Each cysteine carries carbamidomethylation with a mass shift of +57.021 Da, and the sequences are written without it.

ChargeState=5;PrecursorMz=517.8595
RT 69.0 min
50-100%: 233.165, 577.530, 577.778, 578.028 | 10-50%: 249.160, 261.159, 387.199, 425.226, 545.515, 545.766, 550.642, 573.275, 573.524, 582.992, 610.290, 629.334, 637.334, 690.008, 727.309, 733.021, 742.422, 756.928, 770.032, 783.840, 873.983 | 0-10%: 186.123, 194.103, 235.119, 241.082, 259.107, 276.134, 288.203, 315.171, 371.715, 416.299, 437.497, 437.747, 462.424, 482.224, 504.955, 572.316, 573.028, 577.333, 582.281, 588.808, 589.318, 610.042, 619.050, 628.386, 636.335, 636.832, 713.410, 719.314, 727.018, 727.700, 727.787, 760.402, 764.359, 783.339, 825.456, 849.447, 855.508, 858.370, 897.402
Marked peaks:
- y3 +PDR, 387.199
- y3²⁺, 194.103
- y5 +GK, 572.316
- y6 +G, 629.334
- y6²⁺, 315.171
- y7 +I, 742.422
- y7²⁺, 371.715
- y8 +L, 855.508
- y13²⁺, 713.410
- y14²⁺ +S, 756.928
- y14³⁺, 504.955
- y15²⁺ +H, 825.456
- y15³⁺, 550.642
- y16²⁺ +P, 873.983
- y16³⁺, 582.992
- y17³⁺ +C, 636.335
- b2 +LF, 261.159
- a2, 233.165
Assignment: LFQ[Deamidated]ECCPHSTDRVVLIGGKPDR
Match probability: 0.65
Not ruled out: LFQECCPHSTDRVVLIGGKPDR isolated at M+1 (confidence 0.35)
The extra dalton could be deamidation or an isotope peak.
Protein: Heterogeneous nuclear ribonucleoprotein K (HNRNPK, P61978); Organism: Homo sapiens; Measured neutral mass: 2584.261 Da

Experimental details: Sample from Homo sapiens. The sample: run type: fraction series; material: cell lysate tryptic digest; method: 2D SCX-RP UHPLC-MS/MS, long gradients; fraction: SCX 100 mM salt step. The protease used was trypsin. Fragmented by HCD.